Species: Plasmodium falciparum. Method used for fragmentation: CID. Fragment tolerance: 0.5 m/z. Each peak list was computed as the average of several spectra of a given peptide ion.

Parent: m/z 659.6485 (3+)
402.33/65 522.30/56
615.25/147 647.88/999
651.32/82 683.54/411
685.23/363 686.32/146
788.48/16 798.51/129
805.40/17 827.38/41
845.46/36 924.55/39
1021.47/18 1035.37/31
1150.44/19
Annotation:
y3: 402.33
y9^2: 522.30
b12^2: 683.54
y14-H2O^2: 798.51
y7: 827.38
y8-H2O: 924.55
b9: 1035.37
b10: 1150.44
Proposed peptides:
#1 TFDDNNNLTDNTPLINR (90%)
Calculated monoisotopic mass: 1975.9235 Da; Order not shown by the fragments: T1-L8, N11-T12, P13-L14, I15-R17